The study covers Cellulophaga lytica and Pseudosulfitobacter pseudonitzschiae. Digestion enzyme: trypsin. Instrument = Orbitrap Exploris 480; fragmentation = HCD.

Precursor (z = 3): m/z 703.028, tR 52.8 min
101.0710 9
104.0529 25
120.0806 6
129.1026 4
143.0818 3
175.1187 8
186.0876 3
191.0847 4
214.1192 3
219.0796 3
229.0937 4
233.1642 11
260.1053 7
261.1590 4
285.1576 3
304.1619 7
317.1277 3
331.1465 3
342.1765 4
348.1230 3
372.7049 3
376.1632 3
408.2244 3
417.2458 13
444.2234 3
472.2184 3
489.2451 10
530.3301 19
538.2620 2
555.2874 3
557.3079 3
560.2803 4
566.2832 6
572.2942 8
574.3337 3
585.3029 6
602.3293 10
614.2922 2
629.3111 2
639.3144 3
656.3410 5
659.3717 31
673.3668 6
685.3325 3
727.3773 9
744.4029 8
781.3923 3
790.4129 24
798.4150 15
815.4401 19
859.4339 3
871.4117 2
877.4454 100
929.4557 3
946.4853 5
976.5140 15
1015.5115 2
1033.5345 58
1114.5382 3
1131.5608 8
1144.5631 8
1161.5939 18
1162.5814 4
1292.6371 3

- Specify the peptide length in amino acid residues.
  Number of residues: 19.

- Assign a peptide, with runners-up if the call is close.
  LFNNIAAAMQGVSMEIIER (0.99)

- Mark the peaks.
  101.07 = imm. Q, 104.05 = imm. M, 120.08 = imm. F, 143.08 = int(AA), 175.12 = y_1, 186.09 = int(QG), 191.08 = int(SM-CO), 214.12 = int(AAA), 219.08 = int(SM), 229.09 = int(NN), 233.16 = a_2, 260.11 = int(MQ), 261.16 = b_2, 285.16 = int(QGV), 304.16 = y_2, 317.13 = int(MQG), 342.18 = int(NNI), 348.12 = int(SME), 376.16 = int(FNN), 417.25 = y_3, 472.22 = b_4-NH3, 489.25 = b_4, 530.33 = y_4, 572.29 = y_10-H2O++, 574.33 = a_5, 585.30 = b_5-NH3, 602.33 = b_5, 656.34 = b_6-NH3, 659.37 = y_5, 673.37 = b_6, 727.38 = b_7-NH3, 744.40 = b_7, 790.41 = y_6, 798.42 = b_8-NH3, 815.44 = b_8, 859.43 = y_7-H2O, 877.45 = y_7, 929.46 = b_9-NH3, 946.49 = b_9, 976.51 = y_8, 1033.53 = y_9, 1114.54 = b_11-NH3, 1131.56 = b_11, 1144.56 = y_10-NH3, 1161.59 = y_10, 1292.64 = y_11

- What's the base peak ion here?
  What appears at m/z 877.4454 is y_7, namely the last 7 residues (SMEIIER), charge 1+.